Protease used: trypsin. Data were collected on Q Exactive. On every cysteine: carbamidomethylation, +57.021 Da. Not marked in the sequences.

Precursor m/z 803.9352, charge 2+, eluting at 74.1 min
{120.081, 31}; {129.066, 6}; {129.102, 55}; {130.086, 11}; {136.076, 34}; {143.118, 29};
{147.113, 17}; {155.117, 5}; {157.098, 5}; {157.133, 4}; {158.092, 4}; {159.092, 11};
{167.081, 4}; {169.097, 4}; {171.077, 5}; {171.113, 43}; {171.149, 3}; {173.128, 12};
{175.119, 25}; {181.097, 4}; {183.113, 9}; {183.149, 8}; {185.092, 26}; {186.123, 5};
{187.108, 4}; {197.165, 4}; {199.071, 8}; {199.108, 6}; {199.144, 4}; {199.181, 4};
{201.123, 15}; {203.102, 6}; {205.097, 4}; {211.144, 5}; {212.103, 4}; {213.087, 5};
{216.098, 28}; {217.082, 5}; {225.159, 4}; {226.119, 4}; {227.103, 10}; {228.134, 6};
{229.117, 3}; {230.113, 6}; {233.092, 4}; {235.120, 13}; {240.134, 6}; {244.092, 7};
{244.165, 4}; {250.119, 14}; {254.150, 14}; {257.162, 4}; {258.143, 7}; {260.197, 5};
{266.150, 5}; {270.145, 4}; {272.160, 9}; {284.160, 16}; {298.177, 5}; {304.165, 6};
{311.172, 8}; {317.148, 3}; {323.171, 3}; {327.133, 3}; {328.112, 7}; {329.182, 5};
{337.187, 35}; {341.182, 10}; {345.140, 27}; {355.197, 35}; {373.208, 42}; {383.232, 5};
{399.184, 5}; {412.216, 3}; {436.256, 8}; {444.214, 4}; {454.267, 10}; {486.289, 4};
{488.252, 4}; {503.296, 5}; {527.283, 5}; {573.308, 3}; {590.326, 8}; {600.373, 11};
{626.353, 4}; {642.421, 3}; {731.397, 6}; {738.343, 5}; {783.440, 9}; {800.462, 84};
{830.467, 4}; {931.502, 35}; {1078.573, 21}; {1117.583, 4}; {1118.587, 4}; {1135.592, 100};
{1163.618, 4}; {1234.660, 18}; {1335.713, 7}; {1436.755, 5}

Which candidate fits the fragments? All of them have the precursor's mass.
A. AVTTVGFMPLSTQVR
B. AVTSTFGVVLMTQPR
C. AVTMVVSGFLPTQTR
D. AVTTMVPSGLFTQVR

Candidate A.

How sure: 99%
Matched peaks: imm. F at 120.081, internal-VG-CO at 129.102, a2 at 143.118, internal-VG at 157.098, y1-NH3 at 158.092, b2 at 171.113, internal-VT-CO at 173.128, y1 at 175.119, internal-VT-H2O at 183.113, internal-PL-CO at 183.149, internal-TT-H2O at 185.092, internal-VT at 201.123, internal-TT at 203.102, internal-GF at 205.097, internal-PL at 211.144, internal-TQ-H2O at 212.103, internal-QV at 228.134, internal-TQ at 230.113, internal-TVG-H2O at 240.134, a3 at 244.165, b3-H2O at 254.150, y2-NH3 at 257.162, internal-TVG at 258.143, b3 at 272.160, internal-PLS at 298.177, internal-VGF at 304.165, internal-TQV-H2O at 311.172, internal-STQ at 317.148, internal-TQV at 329.182, b4-H2O at 355.197, b4 at 373.208, b5-H2O at 454.267, y4 at 503.296, internal-PLSTQ at 527.283, y5 at 590.326, internal-PLSTQV at 626.353, y7-NH3 at 783.440, y7 at 800.462, y8 at 931.502, y9 at 1078.573, y10-H2O at 1117.583, y10-H2O 13C at 1118.587, y10 at 1135.592, y11 at 1234.660, y12 at 1335.713, y13 at 1436.755